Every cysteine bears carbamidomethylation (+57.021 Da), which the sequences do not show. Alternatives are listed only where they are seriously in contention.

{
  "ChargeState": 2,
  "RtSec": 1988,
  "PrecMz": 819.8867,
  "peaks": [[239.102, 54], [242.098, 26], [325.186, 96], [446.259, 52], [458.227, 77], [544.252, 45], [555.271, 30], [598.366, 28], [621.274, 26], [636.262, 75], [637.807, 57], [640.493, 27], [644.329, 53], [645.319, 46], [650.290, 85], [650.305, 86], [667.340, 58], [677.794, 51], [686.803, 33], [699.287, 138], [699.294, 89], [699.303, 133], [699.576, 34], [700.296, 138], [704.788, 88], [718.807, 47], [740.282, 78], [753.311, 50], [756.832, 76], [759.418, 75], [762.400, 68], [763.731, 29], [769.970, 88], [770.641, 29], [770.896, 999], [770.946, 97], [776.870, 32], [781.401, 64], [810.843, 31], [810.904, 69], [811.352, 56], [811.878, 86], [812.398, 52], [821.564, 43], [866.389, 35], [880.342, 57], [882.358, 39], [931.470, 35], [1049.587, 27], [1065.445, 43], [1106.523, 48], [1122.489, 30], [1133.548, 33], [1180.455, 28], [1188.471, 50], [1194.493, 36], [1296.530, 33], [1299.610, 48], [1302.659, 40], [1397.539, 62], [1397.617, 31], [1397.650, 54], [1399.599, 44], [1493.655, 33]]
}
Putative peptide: KLPS(+79.97)DSGDLEALEGK
Assignment confidence: 0.80
Close rivals: KLPSDS(+79.97)GDLEALEGK, 0.20
Species: Homo sapiens
Fragment annotation for the leading candidate: 446.259 (y4), 621.274 (b5), 650.305 (y13-H3PO4^2), 667.340 (b7-H3PO4), 699.294 (y13^2), 759.418 (y7), 770.896 (prec-H3PO4^2), 880.342 (b8), 931.470 (y9), 1122.489 (b10), 1133.548 (y11), 1299.610 (y13-H3PO4), 1493.655 (y14-NH3)

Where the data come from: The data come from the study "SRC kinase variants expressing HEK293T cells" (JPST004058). The origin of the sample is Homo sapiens. Sample details: strain: HEK293T; material: cell lysate; extract: TiO2 phosphopeptide enrichment. The digesting enzyme was trypsin.